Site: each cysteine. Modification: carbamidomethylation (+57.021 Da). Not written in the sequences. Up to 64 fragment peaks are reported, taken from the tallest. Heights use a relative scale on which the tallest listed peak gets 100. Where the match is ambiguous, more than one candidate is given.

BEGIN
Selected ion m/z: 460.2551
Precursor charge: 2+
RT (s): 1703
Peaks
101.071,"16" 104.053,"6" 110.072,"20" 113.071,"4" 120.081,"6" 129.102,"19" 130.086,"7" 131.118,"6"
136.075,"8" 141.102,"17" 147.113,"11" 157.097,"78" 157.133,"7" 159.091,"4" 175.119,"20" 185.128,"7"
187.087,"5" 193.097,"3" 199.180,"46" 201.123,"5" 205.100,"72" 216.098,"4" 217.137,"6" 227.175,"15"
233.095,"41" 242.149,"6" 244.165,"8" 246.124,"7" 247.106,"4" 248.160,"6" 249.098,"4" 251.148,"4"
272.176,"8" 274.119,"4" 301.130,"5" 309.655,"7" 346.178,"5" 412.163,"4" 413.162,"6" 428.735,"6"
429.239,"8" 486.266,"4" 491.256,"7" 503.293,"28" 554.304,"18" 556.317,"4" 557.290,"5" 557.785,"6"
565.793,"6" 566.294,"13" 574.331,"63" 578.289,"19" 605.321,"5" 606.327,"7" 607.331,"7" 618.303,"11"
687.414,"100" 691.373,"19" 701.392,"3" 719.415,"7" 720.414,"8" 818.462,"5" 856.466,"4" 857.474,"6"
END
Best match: TMLASQIR, 99%
Mods: none; Precursor error: -0.0 ppm; Cleavages seen: 5 of 7; From protein: Coiled-coil domain-containing protein 39 (CCDC39, Q9UFE4); Taxon: Homo sapiens; Precursor neutral mass: 918.496 Da
Fragment annotation:
y1 175.119
y4 503.293
y5 574.331
y6 687.414
y7 818.462
b2 233.095
b3 346.178
y4-NH3 486.266
y5-H2O 556.317
a2 205.100
immonium Q 101.071
immonium M 104.053

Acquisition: Sample organism: Homo sapiens. Proteins were cut into peptides with trypsin. Fragmentation used: HCD.